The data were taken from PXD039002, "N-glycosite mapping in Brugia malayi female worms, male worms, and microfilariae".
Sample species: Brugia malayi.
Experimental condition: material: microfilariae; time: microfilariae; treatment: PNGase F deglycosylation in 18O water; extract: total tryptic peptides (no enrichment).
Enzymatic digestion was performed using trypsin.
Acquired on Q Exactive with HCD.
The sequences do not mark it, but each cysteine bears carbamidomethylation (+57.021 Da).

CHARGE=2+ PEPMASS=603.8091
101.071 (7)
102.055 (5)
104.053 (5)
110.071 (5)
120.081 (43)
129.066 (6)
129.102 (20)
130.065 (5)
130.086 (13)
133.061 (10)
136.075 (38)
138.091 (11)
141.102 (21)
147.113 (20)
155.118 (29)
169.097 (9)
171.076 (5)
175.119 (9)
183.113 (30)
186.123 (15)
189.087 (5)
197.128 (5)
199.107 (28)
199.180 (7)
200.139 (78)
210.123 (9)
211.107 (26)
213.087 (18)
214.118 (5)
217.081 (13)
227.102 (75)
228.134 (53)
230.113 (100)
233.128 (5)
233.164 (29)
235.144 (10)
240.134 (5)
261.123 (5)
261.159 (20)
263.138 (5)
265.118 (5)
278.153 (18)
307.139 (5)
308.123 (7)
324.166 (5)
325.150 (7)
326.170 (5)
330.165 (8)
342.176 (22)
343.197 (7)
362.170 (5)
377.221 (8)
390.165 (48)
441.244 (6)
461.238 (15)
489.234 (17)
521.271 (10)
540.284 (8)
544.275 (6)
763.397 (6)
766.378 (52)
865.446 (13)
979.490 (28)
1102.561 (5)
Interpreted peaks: y1 +K at 147.113; y2 +M at 278.153; y3 +V at 377.221; y4 +Y at 540.284; y6 +PE at 766.378; y7 +V at 865.446; y8 +N at 979.490; b2 +NL at 228.134; b3 +N at 342.176; b4 +V at 441.244; y1-18 at 129.102; y1-17 at 130.086; y2-17 at 261.123; b2-18 at 210.123; b2-17 at 211.107; b3-18 at 324.166; b3-17 at 325.150; b5-17 at 521.271; a2 at 200.139; internal VPE at 326.170; internal PEY at 390.165; internal VPEY at 489.234; Imm-E at 102.055; Imm-M at 104.053; Imm-Y at 136.075
Likeliest peptide: NLNVPEYVMK [90%]
Mods: none; Matched intensity: 46%; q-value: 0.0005; Source protein: Lon protease homolog, mitochondrial (Bma-lonp-1, A0A0K0IZJ4); Residues: 412-421